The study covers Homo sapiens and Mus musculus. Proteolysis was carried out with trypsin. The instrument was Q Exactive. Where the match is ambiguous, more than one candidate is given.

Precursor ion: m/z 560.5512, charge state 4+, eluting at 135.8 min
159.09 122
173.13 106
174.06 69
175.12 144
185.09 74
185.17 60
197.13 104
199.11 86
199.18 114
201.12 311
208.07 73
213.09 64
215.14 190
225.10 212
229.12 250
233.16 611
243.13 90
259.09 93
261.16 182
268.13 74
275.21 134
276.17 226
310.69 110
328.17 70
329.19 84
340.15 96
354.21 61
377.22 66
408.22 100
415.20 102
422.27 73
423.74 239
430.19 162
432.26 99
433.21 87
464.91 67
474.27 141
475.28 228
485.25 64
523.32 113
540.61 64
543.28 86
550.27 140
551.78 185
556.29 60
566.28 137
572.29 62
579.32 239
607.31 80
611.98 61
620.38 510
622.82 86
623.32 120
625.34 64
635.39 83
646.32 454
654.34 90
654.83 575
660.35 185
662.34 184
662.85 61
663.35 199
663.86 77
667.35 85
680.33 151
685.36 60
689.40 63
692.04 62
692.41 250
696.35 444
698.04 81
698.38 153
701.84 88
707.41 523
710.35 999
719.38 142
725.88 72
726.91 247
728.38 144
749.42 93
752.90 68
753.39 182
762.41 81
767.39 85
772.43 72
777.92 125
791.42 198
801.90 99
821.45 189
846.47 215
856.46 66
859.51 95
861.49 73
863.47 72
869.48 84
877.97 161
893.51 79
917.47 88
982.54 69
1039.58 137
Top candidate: no reliable match
Observed mass: 2238.176 Da